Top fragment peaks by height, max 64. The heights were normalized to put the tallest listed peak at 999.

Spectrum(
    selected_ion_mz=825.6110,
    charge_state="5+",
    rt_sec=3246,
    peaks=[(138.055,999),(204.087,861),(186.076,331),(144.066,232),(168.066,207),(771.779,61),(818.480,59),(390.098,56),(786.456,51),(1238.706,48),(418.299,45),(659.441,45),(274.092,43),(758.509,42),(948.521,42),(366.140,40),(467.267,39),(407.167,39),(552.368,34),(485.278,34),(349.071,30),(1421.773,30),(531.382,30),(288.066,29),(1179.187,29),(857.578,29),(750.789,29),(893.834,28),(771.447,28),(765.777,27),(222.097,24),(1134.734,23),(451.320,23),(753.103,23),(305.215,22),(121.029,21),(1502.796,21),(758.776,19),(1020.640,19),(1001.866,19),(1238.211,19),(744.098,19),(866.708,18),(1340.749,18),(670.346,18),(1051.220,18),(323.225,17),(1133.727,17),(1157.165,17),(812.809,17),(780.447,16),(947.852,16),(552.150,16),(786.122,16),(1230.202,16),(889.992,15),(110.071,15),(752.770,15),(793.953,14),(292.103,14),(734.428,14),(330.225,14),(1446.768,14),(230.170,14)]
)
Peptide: (tmtpro)-LLQVVYLHSNN(HexNAc3Hex6NeuAc1)ITK(tmtpro) as its M+1 isotope
Estimated confidence: probable
Other possibilities: none
Modifications: a TMTpro tag on the N-terminus, an N-glycan of composition HexNAc3Hex6NeuAc1 on N11 and a TMTpro tag on K14
Molecular formula: C162[13C]14H290N26[15N]4O80
Explained intensity: 75%
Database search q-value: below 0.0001
From protein: Biglycan (BGN, P21810)
Protein's organism: Homo sapiens
Stretches of unproven order: H8-I12
Peak labels:
| m/z | ion |
|---|---|
| 110.071 | immonium H |
| 138.055 | ox HexNAc fragment |
| 144.066 | ox HexNAc fragment |
| 168.066 | ox HexNAc-2H2O |
| 186.076 | ox HexNAc-H2O |
| 204.087 | ox HexNAc |
| 274.092 | ox NeuAc-H2O |
| 292.103 | ox NeuAc |
| 305.215 | whole tag |
| 366.140 | ox HexHexNAc |
| 418.299 | b1 |
| 451.320 | y1 |
| 531.382 | b2 |
| 552.368 | y2 |
| 659.441 | b3 |
| 750.789 | Y0^3 |
| 758.509 | b4 |
| 818.480 | Y1^3 |
| 857.578 | b5 |
| 1020.640 | b6 |
| 1133.727 | b7 |
| 1134.734 | b7 13C |

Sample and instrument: The sample was obtained from Homo sapiens. Recorded for this sample: material: aortic valve leaflet; extract: guanidine HCl extract, glycopeptide enriched (HILIC-Z); multiplexed groups: control valve, noncalcified and calcified regions of diseased valve, pooled reference. Protein digestion was performed with trypsin. Spectra from Orbitrap Ascend, fragmentation method HCD.